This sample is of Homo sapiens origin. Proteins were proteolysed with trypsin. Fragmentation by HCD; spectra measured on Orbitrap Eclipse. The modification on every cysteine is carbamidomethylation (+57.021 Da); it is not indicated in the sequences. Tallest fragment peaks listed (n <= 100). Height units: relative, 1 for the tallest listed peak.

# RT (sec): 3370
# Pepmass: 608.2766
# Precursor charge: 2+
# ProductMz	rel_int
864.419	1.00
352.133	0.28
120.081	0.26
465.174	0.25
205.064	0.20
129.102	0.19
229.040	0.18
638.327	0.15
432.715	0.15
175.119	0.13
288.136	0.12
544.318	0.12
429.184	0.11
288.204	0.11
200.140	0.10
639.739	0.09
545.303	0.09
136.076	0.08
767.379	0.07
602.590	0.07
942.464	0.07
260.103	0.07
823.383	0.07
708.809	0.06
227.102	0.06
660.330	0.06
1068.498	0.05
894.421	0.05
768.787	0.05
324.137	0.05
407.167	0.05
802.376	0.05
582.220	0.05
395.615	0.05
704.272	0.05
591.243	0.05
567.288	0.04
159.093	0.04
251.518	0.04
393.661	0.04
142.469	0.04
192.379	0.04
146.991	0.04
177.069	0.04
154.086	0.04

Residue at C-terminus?
Arginine, symbol R.

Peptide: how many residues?
The peptide has 11 residues.

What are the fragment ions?
864.419 is y8 | 352.133 is b3 | 120.081 is immonium F | 205.064 is b2 | 638.327 is y6 | 432.715 is y8++ | 175.119 is y1 | 288.136 is b3-CH4SO | 227.102 is int PE | 324.137 is a3 | 567.288 is y5 | 177.069 is a2

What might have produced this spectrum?
1) M(ox)GFPEAASSFR, probability 99%

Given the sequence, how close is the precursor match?
Calculated m/z 608.2768 implies an error of -0.3 ppm.

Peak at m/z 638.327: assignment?
m/z 638.327 represents y6, namely the last 6 residues (AASSFR), charge 1+.

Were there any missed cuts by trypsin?
No.

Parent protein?
Sterol carrier protein 2 (SCP2, P22307), residues 405 to 415.